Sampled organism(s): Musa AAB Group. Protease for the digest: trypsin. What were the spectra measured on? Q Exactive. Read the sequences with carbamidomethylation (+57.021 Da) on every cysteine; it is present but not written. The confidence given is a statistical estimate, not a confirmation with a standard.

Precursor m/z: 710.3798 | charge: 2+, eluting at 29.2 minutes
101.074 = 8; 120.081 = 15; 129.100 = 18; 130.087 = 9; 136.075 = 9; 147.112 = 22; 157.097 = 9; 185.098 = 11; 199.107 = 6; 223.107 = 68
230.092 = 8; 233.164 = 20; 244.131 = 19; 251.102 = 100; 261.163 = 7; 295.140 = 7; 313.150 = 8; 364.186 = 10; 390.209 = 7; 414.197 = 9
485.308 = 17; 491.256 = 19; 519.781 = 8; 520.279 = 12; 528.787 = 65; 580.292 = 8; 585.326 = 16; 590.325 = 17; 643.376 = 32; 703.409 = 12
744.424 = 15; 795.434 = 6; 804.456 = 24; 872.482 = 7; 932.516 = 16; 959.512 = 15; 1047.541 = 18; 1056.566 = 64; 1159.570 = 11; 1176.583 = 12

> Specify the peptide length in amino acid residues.
Peptide length = 13 residues.

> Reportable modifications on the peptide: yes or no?
Negative.

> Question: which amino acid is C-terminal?
Lysine, i.e. K.

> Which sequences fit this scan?
SYLPSQTPTGLQK
Match probability: 99%
Competing matches: none in contention

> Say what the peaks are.
129.100 -> y1-H2O, 130.087 -> y1-NH3, 136.075 -> imm Y, 147.112 -> y1, 199.107 -> internal TP, 223.107 -> a2, 251.102 -> b2, 295.140 -> internal PSQ-H2O, 313.150 -> internal PSQ, 364.186 -> b3, 414.197 -> internal PSQT, 519.781 -> y10-H2O++, 520.279 -> y10-NH3++, 528.787 -> y10++, 585.326 -> y11++, 643.376 -> y6, 744.424 -> y7, 872.482 -> y8, 959.512 -> y9, 1056.566 -> y10

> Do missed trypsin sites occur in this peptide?
None.

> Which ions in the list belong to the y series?
y1, y6, y7, y8, y9, y10 and y11.